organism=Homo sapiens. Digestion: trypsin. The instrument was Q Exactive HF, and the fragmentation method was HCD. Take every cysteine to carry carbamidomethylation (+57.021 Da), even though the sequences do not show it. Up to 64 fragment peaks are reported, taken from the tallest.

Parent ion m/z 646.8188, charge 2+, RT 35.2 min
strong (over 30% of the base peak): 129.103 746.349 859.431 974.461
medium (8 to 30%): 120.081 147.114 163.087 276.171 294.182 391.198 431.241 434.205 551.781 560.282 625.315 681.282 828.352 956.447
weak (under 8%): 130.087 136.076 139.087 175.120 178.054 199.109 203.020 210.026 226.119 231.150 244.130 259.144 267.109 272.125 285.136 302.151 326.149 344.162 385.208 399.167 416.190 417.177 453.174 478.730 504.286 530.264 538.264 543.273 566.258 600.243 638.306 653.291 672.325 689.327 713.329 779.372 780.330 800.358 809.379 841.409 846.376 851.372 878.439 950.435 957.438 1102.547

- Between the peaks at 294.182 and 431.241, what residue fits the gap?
  Observed 137.059, residue mass 137.059, matched to histidine (H).

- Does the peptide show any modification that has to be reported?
  Reportable modification: yes; carbamylation on the N-terminus.

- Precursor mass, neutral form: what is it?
  Taking the proton mass 1.00728 off the m/z and then multiplying by 2 gives 1291.623 Da.

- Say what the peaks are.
  immonium F at 120.081; y1-H2O at 129.103; y1-NH3 at 130.087; y1 at 147.114; a1 at 163.087; internal KD at 244.130; internal EH at 267.109; y2-H2O at 276.171; internal HF at 285.136; y2 at 294.182; b2-NH3 at 302.151; b3-H2O at 416.190; b3-NH3 at 417.177; y3 at 431.241; b3 at 434.205; internal GEEH at 453.174; y8-H2O²⁺ at 478.730; b4-NH3 at 530.264; y9-NH3²⁺ at 543.273; y9²⁺ at 551.781; y4 at 560.282; p-NH3²⁺ at 638.306; y5 at 689.327; y6 at 746.349; y7 at 859.431; y8-H2O at 956.447; y8-NH3 at 957.438; y8 at 974.461; y9 at 1102.547

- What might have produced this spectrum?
  [Carbamyl]-FKDLGEEHFK
How sure: 85%

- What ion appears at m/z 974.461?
  Assignment for m/z 974.461: y8, i.e. the last 8 residues (DLGEEHFK), charge 1+.

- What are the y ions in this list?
  y1, y2, y3, y4, y5, y6, y7, y8 and y9.